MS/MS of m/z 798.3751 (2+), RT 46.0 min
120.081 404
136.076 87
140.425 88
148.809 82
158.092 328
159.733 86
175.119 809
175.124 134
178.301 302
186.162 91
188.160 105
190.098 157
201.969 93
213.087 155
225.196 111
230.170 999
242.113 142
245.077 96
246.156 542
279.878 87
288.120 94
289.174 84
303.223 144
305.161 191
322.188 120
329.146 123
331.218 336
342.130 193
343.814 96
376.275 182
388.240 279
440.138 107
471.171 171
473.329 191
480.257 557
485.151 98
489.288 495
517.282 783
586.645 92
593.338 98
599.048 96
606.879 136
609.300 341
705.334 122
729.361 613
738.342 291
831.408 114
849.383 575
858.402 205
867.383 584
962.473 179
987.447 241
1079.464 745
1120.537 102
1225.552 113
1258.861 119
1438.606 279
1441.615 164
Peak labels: y(1) +R = 175.119, y(2) +F = 322.188, y(4) +GT = 480.257, y(5) +E = 609.300, y(6) +E = 738.342, y(7) +E = 867.383, y(9) +PD = 1079.464, b(1) +(tmt)-T = 331.218, b(2) +G = 388.240, b(3) +E = 517.282, b(5) +PD = 729.361, b(6) +E = 858.402, b(7) +E = 987.447, y(1)-NH3 = 158.092, y(2)-NH3 = 305.161, a(1) = 303.223, a(3) = 489.288, internal-PD = 213.087, internal-DE = 245.077, internal-EGT = 288.120, internal-EPD = 342.130, internal-EPDE = 471.171, imm F = 120.081, intact tag = 230.170
Possible sequences:
1. (tmt)-TGEPDEEEGTFR	99%
Modifications: a TMT 6/10/11-plex tag on the N-terminus
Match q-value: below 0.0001
Organism: Mus musculus
Precursor neutral mass: 1594.736 Da
Order taken from the database: P4-D5, G9-T10

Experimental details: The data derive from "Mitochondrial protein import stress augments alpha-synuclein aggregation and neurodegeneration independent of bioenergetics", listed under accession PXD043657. Taxon: Mus musculus. Sample details: material: spinal cord, Triton X-100 insoluble fraction; extract: 0.5% Triton X-100 insoluble fraction. For digestion, trypsin was used. The instrument was Orbitrap Fusion Lumos.